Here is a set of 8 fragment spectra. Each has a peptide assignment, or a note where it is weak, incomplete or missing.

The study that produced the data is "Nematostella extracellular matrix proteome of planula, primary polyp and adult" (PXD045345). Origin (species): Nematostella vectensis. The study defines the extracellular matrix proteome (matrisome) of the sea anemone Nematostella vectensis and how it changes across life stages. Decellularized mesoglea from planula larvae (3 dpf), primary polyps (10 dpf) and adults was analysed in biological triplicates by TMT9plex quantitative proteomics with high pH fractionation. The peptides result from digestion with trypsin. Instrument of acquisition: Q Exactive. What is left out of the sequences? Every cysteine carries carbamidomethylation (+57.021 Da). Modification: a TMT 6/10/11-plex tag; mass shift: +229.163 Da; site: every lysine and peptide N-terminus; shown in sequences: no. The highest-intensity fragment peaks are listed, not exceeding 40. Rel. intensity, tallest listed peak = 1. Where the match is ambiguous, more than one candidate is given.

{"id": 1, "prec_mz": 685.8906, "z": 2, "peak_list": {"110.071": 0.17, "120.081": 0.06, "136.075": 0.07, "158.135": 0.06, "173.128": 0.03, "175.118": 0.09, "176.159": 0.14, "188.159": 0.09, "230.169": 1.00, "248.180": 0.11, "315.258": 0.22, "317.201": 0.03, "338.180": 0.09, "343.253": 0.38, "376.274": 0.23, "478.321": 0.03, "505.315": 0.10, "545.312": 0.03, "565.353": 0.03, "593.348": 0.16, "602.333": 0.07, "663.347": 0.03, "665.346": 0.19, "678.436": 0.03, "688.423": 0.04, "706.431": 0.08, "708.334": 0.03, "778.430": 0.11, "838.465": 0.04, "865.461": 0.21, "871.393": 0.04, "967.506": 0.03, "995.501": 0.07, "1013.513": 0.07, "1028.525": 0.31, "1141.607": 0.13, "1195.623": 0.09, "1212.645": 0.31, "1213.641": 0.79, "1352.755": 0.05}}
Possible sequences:
  LYSLCEK | 0.98
Mods: only the fixed ones | Molecular formula: C56[13C]8H105N11[15N]2O17S | Error: -1.1 ppm | From protein: Exosome RNA helicase MTR4 (NEMVEDRAFT_v1g234599, A7RX65)
Identified fragments: 136.075 (imm(Y)); 230.169 (intact tag); 315.258 (a_1); 343.253 (b_1); 376.274 (y_1); 478.321 (a_2); 505.315 (y_2); 565.353 (a_3); 593.348 (b_3); 665.346 (y_3); 678.436 (a_4); 688.423 (b_4-H2O); 706.431 (b_4); 778.430 (y_4); 865.461 (y_5); 967.506 (a_6); 995.501 (b_6); 1028.525 (y_6)

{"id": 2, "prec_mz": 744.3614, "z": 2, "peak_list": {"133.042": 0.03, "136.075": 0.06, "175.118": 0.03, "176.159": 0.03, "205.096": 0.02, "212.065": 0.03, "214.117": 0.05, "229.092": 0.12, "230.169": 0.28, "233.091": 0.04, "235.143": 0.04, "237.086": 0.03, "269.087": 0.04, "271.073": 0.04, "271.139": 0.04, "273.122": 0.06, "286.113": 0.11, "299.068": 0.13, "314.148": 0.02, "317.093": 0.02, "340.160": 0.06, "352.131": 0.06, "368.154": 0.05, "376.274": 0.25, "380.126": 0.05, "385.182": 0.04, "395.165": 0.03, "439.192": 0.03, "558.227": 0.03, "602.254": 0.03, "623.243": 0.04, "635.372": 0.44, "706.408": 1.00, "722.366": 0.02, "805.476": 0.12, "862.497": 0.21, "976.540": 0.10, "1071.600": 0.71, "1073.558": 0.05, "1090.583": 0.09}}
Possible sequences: none found

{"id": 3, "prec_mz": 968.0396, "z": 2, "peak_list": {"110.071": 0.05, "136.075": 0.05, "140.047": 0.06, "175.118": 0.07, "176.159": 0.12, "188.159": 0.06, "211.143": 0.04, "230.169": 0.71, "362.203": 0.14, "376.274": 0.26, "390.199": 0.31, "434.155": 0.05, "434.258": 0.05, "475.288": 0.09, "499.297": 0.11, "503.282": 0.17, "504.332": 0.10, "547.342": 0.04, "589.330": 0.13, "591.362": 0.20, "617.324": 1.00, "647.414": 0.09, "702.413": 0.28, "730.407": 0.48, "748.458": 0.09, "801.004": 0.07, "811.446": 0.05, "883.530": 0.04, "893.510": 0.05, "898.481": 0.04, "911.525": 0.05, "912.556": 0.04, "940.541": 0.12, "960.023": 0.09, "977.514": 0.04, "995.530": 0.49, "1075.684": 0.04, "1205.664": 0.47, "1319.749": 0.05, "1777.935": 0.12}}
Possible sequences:
  CLNIPLPSGYSQK | 0.99
Mods: only the fixed ones | Molecular formula: C81[13C]8H145N19[15N]2O24S | Error: -2.8 ppm | From protein: C2 domain-containing protein (NEMVEDRAFT_v1g242832, A7S4P7)
Identified fragments: 136.075 (imm(Y)); 211.143 (internal-IP); 230.169 (intact tag); 362.203 (a_1); 376.274 (y_1); 390.199 (b_1); 475.288 (a_2); 503.282 (b_2); 504.332 (y_2); 589.330 (a_3); 591.362 (y_3); 617.324 (b_3); 702.413 (a_4); 730.407 (b_4); 811.446 (y_5); 898.481 (y_6); 940.541 (b_6); 977.514 (y_7-H2O); 995.530 (y_7); 1205.664 (y_9)

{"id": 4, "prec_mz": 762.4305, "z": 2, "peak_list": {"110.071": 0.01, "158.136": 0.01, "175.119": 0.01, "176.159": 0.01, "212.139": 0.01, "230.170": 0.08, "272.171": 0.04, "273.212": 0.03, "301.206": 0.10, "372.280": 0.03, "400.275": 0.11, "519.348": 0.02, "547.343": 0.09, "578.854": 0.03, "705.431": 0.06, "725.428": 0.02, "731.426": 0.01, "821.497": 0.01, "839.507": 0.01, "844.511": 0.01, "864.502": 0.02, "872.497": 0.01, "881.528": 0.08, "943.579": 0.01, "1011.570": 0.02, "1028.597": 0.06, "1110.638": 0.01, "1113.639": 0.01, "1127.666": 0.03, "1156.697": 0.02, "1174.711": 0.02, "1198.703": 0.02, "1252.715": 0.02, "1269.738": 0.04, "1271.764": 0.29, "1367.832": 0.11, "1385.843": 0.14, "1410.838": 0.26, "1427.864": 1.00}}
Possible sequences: unidentified

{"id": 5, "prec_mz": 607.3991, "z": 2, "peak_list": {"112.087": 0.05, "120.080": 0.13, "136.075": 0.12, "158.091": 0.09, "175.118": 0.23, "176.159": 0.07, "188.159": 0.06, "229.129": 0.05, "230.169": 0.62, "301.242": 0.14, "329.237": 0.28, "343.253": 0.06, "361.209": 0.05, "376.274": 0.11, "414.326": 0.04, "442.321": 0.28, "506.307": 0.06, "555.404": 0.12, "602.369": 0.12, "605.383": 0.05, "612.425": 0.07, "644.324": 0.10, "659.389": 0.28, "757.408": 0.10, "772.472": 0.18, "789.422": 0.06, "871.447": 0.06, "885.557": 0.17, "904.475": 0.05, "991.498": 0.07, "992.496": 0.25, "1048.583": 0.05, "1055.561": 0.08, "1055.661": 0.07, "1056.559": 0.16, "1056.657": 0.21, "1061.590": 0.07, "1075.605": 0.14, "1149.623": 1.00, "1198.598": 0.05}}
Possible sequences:
  VILGPEK | 0.80
  none of these | 0.20
Identified fragments: 230.169 (intact tag); 301.242 (a_1); 329.237 (b_1); 376.274 (y_1); 414.326 (a_2); 442.321 (b_2); 555.404 (b_3); 602.369 (y_3); 612.425 (b_4); 659.389 (y_4); 772.472 (y_5); 885.557 (y_6)

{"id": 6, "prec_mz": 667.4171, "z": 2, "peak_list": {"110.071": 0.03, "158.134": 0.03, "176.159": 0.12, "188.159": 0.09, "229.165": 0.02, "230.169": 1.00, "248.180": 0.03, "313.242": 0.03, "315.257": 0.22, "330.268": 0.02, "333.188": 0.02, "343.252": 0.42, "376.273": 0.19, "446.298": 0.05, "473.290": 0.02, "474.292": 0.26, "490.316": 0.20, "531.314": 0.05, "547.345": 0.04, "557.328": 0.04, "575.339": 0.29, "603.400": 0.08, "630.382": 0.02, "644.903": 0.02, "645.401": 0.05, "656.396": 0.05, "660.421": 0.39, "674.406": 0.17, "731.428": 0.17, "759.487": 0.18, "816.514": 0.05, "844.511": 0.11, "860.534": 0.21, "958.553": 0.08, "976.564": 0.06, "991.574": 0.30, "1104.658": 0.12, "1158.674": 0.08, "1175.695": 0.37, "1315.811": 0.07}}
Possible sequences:
  LFPSIGNK | 0.85
  none of these | 0.15
Mods: only the fixed ones | Molecular formula: C57[13C]8H106N12[15N]2O15 | Error: +1.9 ppm | From protein: Signal transduction histidine kinase internal region domain-containing protein (NEMVEDRAFT_v1g224544, A7TAK1)
Identified fragments: 230.169 (intact tag); 315.257 (a_1); 343.252 (b_1); 376.273 (y_1); 473.290 (y_2-NH3); 490.316 (b_2); 547.345 (y_3); 656.396 (b_4-H2O); 660.421 (y_4); 674.406 (b_4); 816.514 (a_6); 844.511 (b_6); 958.553 (b_7); 991.574 (y_7)

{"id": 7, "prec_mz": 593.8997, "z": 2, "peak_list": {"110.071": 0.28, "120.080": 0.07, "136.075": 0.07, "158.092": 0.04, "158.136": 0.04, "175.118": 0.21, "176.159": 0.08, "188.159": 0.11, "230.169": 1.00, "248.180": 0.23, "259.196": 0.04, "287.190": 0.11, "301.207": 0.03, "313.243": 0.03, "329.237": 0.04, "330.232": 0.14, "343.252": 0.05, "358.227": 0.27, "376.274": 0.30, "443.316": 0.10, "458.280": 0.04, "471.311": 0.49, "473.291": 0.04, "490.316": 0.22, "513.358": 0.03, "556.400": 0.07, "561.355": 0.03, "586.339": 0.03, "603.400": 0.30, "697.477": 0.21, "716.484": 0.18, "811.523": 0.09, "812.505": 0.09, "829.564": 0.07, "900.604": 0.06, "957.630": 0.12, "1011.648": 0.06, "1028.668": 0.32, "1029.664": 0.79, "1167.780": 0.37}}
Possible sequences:
  GALILNK | 0.95
Mods: only the fixed ones | Molecular formula: C49[13C]8H101N11[15N]2O13 | Error: -0.2 ppm | From protein: BBSome complex member BBS5 (NEMVEDRAFT_v1g164107, A7RY88)
Identified fragments: 230.169 (intact tag); 259.196 (a_1); 287.190 (b_1); 330.232 (a_2); 358.227 (b_2); 376.274 (y_1); 443.316 (a_3); 471.311 (b_3); 473.291 (y_2-NH3); 490.316 (y_2); 603.400 (y_3); 697.477 (b_5); 716.484 (y_4); 811.523 (b_6); 829.564 (y_5); 900.604 (y_6)

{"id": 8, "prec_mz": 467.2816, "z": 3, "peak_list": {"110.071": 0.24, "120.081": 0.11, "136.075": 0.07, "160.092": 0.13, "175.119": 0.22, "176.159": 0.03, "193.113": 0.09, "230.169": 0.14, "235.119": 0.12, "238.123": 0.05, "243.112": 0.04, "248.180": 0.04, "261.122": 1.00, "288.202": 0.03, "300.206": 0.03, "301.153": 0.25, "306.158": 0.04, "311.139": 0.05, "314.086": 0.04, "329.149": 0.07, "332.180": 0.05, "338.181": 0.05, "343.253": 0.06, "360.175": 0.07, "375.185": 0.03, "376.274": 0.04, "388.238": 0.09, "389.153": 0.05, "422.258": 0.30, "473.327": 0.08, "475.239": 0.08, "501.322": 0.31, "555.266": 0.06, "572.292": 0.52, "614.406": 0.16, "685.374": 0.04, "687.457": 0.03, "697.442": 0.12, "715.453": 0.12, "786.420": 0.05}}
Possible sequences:
  TGILTLPHYR | 0.99
Mods: only the fixed ones | Molecular formula: C62[13C]4H107N16[15N]O16 | Error: +3.1 ppm | From protein: tRNA-guanine(15) transglycosylase-like domain-containing protein (NEMVEDRAFT_v1g224172, A7T9H6)
Identified fragments: 110.071 (imm(H)); 136.075 (imm(Y)); 175.119 (y_1); 230.169 (intact tag); 235.119 (internal-PH); 238.123 (y_3^2); 338.181 (y_2); 388.238 (b_2); 473.327 (a_3); 475.239 (y_3); 501.322 (b_3); 555.266 (y_4-NH3); 572.292 (y_4); 614.406 (b_4); 685.374 (y_5); 687.457 (a_5); 697.442 (b_5-H2O); 715.453 (b_5); 786.420 (y_6)